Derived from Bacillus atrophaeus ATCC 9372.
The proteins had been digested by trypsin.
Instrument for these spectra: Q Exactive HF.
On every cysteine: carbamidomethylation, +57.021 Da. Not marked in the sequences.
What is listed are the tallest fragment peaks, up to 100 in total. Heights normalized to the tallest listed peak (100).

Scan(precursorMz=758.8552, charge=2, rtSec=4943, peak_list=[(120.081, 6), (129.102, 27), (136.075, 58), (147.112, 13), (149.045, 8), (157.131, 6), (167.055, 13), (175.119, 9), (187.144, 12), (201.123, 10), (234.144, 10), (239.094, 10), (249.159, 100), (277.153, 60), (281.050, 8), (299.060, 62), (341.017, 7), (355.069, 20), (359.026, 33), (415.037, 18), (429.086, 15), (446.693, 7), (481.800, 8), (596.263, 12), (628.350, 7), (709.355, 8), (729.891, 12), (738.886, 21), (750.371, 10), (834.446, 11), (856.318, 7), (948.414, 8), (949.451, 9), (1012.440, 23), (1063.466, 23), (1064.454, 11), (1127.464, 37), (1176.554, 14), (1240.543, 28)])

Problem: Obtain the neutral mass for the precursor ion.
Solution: Neutral mass = 2 × (m/z − 1.00728) = 1515.696 Da.

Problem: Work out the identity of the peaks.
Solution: 129.102 is y1-H2O | 136.075 is imm(Y) | 147.112 is y1 | 234.144 is y2 | 249.159 is a2 | 277.153 is b2 | 596.263 is y5 | 709.355 is y6 | 1012.440 is y9 | 1063.466 is y10-CH4SO | 1127.464 is y10 | 1176.554 is y11-CH4SO | 1240.543 is y11

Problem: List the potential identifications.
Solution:
1. IYIDGDMITNM[Oxidation]SK | 95%

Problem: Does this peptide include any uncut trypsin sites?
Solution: None.